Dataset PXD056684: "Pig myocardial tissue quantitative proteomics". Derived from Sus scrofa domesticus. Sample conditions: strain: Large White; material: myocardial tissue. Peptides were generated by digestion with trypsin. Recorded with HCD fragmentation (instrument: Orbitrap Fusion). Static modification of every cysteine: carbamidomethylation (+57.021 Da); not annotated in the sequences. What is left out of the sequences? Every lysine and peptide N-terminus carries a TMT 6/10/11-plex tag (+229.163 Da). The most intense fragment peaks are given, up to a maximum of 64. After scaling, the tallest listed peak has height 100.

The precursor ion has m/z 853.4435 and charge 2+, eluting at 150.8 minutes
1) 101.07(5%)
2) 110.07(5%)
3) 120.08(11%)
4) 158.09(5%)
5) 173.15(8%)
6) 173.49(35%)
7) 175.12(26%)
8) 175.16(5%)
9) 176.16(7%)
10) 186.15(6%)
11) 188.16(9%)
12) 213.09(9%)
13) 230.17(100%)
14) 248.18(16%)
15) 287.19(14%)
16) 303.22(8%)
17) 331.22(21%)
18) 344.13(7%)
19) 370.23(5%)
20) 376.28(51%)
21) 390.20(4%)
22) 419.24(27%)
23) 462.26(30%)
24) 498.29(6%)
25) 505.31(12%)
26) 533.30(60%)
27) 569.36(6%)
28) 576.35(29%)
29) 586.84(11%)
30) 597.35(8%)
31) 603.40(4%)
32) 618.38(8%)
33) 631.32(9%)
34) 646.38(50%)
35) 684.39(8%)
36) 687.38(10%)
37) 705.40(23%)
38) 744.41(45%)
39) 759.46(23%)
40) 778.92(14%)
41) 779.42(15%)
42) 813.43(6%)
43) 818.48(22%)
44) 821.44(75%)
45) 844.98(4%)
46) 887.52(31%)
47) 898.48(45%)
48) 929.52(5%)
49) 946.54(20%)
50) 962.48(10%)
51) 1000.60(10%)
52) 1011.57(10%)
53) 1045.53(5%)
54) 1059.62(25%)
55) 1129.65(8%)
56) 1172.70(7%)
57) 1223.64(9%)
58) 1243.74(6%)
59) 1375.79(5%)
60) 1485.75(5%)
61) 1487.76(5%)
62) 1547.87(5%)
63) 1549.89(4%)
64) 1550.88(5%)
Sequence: GM(ox)QVSVDIPDMLR (prob. 90%)
Calculated mass: 1704.8742 Da
Cleavages seen: 6 of 12
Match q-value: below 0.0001
Measured neutral mass: 1704.872 Da
Fragment annotation:
1) 101.07(5%) immonium Q
2) 110.07(5%) unknown
3) 120.08(11%) unknown
4) 158.09(5%) y1-17
5) 173.15(8%) unknown
6) 173.49(35%) unknown
7) 175.12(26%) y1
8) 175.16(5%) unknown
9) 176.16(7%) unknown
10) 186.15(6%) unknown
11) 188.16(9%) unknown
12) 213.09(9%) unknown
13) 230.17(100%) intact tag
14) 248.18(16%) unknown
15) 287.19(14%) b1
16) 303.22(8%) unknown
17) 331.22(21%) unknown
18) 344.13(7%) unknown
19) 370.23(5%) b2-64
20) 376.28(51%) unknown
21) 390.20(4%) unknown
22) 419.24(27%) y3
23) 462.26(30%) unknown
24) 498.29(6%) b3-64
25) 505.31(12%) unknown
26) 533.30(60%) unknown
27) 569.36(6%) unknown
28) 576.35(29%) unknown
29) 586.84(11%) unknown
30) 597.35(8%) b4-64
31) 603.40(4%) unknown
32) 618.38(8%) unknown
33) 631.32(9%) y5
34) 646.38(50%) unknown
35) 684.39(8%) b5-64
36) 687.38(10%) unknown
37) 705.40(23%) unknown
38) 744.41(45%) y6
39) 759.46(23%) unknown
40) 778.92(14%) unknown
41) 779.42(15%) unknown
42) 813.43(6%) unknown
43) 818.48(22%) unknown
44) 821.44(75%) parent-64^2
45) 844.98(4%) unknown
46) 887.52(31%) unknown
47) 898.48(45%) b7-64
48) 929.52(5%) unknown
49) 946.54(20%) unknown
50) 962.48(10%) b7
51) 1000.60(10%) unknown
52) 1011.57(10%) b8-64
53) 1045.53(5%) y9
54) 1059.62(25%) unknown
55) 1129.65(8%) unknown
56) 1172.70(7%) unknown
57) 1223.64(9%) b10-64
58) 1243.74(6%) unknown
59) 1375.79(5%) unknown
60) 1485.75(5%) unknown
61) 1487.76(5%) unknown
62) 1547.87(5%) unknown
63) 1549.89(4%) unknown
64) 1550.88(5%) unknown
Further peaks fit a co-eluting peptide: TMAILQIEAEK, charge 2, m/z 853.00; its peaks: 376.28 y1, 462.26 b2, 533.30 b3, 576.35 y3, 646.38 b4, 705.40 y4, 759.46 b5, 818.48 y5, 887.52 b6, 946.54 y6, 1000.60 b7, 1059.62 y7, 1129.65 b8, 1172.70 y8, 1243.74 y9